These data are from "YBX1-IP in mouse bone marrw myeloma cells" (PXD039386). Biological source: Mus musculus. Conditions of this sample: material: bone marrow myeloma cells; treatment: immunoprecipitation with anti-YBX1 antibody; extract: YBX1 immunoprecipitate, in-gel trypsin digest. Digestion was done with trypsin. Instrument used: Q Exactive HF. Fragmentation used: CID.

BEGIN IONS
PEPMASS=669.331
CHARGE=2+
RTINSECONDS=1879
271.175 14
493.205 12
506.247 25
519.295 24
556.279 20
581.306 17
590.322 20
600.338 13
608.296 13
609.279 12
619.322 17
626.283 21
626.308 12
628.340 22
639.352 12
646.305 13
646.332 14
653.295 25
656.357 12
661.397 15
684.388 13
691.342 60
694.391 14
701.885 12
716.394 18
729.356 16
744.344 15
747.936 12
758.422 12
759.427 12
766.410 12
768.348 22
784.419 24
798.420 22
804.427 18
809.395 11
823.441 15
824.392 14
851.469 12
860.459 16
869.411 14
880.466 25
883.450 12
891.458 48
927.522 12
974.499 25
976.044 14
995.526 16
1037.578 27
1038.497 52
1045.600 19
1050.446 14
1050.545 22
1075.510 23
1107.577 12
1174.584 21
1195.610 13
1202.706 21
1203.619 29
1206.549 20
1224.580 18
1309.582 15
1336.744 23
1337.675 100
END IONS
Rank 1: LWM[+15.9949]SLGDSWVK, probability 99%
Elemental formula: C62H92N14O17S; Matched intensity: 19%; Cleavages seen: 6 of 10; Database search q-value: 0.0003; Organism: Mus musculus; Order not fixed by the main ion series: G6-D7, S8-K11
Matched peaks:
- y4, 519.30
- y6, 691.34
- y7, 804.43
- y8, 891.46
- y9-CH4SO, 974.50
- y9, 1038.50
- y10, 1224.58